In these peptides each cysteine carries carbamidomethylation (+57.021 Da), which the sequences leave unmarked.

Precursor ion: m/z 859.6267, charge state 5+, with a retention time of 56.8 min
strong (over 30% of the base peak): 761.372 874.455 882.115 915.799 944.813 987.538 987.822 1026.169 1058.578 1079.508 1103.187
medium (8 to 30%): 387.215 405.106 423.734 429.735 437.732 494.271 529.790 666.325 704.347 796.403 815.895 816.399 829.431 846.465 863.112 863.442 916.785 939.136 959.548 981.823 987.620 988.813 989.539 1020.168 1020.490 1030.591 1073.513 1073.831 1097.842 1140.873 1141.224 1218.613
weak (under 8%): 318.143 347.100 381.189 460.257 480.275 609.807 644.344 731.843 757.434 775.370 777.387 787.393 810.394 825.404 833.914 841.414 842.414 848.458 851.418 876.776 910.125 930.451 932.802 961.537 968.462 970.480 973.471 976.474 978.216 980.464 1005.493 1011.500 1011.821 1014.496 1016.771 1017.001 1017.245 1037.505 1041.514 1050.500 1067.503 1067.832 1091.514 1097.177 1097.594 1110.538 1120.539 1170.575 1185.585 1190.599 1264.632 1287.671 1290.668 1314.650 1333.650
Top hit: MVRPGYGLLACDESTGTVGTRLESIGLENTEENRQVWR 99%
Modifications: only the fixed ones
Monoisotopic mass: 4293.0907 Da
Precursor error: +1.5 ppm
Matched intensity: 71%
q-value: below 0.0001
From protein: Fructose-bisphosphate aldolase (FbaC5, B7GE67)
Residues: 60-97
Taxon: Phaeodactylum tricornutum
Observed mass: 4293.097 Da
Ion assignments: 429.74: y6++; 666.33: y10++; 787.39: y12++; 815.90: y13++; 980.46: y16++; 777.39: y19+++; 796.40: y20+++; 829.43: y21+++; 863.11: y22+++; 882.12: y23+++; 915.80: y24+++; 944.81: y25+++; 987.82: y26+++; 1026.17: y27+++; 1079.51: y28+++; 1140.87: y30+++; 387.22: b3+; 704.35: b6+; 761.37: b7+; 381.19: b7++; 874.46: b8+; 437.73: b8++; 987.54: b9+; 494.27: b9++; 1058.58: b10+; 529.79: b10++; 1218.61: b11+; 609.81: b11++; 1333.65: b12+; 731.84: b13++; 775.37: b14++; 1103.19: b31+++; 970.48: y7-NH3+; 863.44: y14-H2O++; 1185.59: y20-NH3++; 846.47: a8+; 959.55: a9+; 318.14: internal-PGY; 347.10: internal-ACD; 405.11: internal-CDE; 816.40: y13++ isotope

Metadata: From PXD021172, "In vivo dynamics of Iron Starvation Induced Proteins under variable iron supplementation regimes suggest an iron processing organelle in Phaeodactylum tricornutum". Sample source (organism): Phaeodactylum tricornutum. Experimental condition: material: cells. The digestion used trypsin. Note that the instrument was Q Exactive Plus.